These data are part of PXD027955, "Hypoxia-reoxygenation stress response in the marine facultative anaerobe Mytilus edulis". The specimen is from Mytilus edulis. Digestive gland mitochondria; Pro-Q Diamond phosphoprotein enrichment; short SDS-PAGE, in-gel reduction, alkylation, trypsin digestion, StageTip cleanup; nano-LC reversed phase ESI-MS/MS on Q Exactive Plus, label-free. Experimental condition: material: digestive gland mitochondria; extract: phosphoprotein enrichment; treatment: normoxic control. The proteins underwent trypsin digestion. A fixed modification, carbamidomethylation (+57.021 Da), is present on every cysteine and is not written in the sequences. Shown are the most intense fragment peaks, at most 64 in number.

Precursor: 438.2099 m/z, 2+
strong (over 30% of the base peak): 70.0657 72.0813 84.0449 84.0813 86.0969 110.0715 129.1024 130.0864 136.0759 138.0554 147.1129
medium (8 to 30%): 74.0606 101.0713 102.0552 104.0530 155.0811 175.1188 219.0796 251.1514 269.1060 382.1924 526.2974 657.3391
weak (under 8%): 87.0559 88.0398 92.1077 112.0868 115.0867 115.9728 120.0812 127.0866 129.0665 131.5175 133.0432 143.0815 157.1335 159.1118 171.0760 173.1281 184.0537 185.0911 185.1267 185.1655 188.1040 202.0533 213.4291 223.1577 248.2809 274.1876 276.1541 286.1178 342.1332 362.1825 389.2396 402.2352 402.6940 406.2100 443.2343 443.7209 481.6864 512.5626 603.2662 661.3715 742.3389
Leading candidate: AM(+15.99)MHLEK (99%)
Mods: oxidation on M2
Chemical formula: C36H62N10O11S2
Calculated mass: 874.4041 Da
Precursor error: +1.3 ppm
Explained intensity: 57%
Backbone bonds with an ion: 6 of 6
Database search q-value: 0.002
Taxon: Mytilus edulis
Marked peaks:
- y1, 147.1129
- y2, 276.1541
- y3, 389.2396
- y4, 526.2974
- y5, 657.3391
- y6++, 402.6940
- b2, 219.0796
- y1-H2O, 129.1024
- y1-NH3, 130.0864
- b2-CH4SO, 155.0811
- prec-CH4SO++, 406.2100
- int MHL, 382.1924
- immonium E-H2O, 84.0449
- immonium K-NH3, 84.0813
- immonium L/I, 86.0969
- immonium E, 102.0552
- immonium M, 104.0530
- immonium H, 110.0715